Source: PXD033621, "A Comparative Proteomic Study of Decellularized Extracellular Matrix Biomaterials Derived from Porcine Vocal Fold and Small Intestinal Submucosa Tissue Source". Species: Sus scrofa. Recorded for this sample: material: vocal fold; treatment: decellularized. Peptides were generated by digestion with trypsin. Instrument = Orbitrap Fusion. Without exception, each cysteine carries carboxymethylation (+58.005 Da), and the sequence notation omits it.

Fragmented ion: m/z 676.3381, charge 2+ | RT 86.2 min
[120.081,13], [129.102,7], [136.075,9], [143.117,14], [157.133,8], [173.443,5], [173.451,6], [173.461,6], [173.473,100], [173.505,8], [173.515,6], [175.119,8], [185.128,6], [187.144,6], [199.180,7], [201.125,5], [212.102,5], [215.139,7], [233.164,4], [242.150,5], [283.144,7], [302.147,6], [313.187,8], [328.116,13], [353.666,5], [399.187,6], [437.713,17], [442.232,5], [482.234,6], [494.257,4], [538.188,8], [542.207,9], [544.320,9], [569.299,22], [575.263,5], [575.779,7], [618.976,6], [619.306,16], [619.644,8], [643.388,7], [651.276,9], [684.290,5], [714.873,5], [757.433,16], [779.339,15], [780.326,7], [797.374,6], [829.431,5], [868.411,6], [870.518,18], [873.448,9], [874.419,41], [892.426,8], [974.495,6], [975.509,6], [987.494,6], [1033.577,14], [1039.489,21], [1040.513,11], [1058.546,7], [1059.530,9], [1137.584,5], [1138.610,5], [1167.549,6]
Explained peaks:
| m/z | ion |
|---|---|
| 120.08 | imm F |
| 157.13 | a2 |
| 175.12 | y1 |
| 185.13 | b2 |
| 313.19 | b3 |
| 437.71 | y7-H2O++ |
| 538.19 | y4 |
| 651.28 | y5 |
| 779.34 | y6 |
| 892.43 | y7 |
| 1039.49 | y8 |
| 1167.55 | y9 |
Putative peptide: ALQFLQIDSCR
Confidence in the match: firm, 99%
Mass error: +1.1 ppm
Share of listed intensity explained: 19%
Bonds covered: 7 of 10
Neutral mass: 1350.662 Da